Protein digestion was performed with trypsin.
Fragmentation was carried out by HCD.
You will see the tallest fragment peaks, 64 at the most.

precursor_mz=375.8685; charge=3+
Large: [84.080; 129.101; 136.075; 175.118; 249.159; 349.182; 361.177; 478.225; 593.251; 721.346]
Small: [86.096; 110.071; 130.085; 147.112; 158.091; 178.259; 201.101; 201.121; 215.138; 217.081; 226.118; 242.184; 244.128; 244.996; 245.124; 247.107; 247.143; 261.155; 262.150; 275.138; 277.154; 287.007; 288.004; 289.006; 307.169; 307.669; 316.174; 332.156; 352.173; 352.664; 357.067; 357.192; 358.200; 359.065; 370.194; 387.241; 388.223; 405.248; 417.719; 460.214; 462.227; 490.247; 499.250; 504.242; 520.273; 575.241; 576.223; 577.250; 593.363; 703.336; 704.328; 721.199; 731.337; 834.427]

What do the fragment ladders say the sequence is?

The precursor appears at m/z 375.8685 with charge 3+; its neutral mass is 1124.584 Da.

y ladder as read from the C-terminus, with water plus a proton (19.018) as the base:
y1 175.118: +156.100 = R
y2 262.150: +87.032 = S
y3 349.182: +87.032 = S
y4 478.225: +129.043 = E
y5 593.251: +115.026 = D
y6 721.346: +128.095 = K
y7 834.427: +113.081 = L/I
The last y ion falls 291.16 short of MH+, which corresponds to a gap (could be K + Y, in either order)

Putting the steps together: [gap 291.16]LKDESSR. This is not a full sequence. Any L could be I.

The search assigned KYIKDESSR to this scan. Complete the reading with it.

Gap 291.16 -> KY (291.158)
Its calculated mass is 1124.583 Da, and the precursor gives 1124.584.

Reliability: secure, 99%
Identified fragments: {"immonium K-NH3": 84.080, "immonium L/I": 86.096, "immonium Y": 136.075, "y_1-NH3": 158.091, "y_1": 175.118, "internal ES": 217.081, "internal IK": 242.184, "internal KD": 244.128, "y_2-NH3": 245.124, "internal YI-CO": 249.159, "y_2": 262.150, "b_2-NH3": 275.138, "internal YI": 277.154, "b_5-NH3++": 316.174, "y_3-NH3": 332.156, "y_3": 349.182, "y_6-H2O++": 352.173, "y_6-NH3++": 352.664, "y_6++": 361.177, "precursor-NH3+++": 370.194, "b_3-H2O": 387.241, "b_3-NH3": 388.223, "b_3": 405.248, "y_7++": 417.719, "y_4-H2O": 460.214, "y_4": 478.225, "y_8-H2O++": 490.247, "y_8++": 499.250, "internal YIKD": 520.273, "y_5-H2O": 575.241, "y_5-NH3": 576.223, "y_5": 593.251, "y_6-H2O": 703.336, "y_6": 721.346, "y_7": 834.427}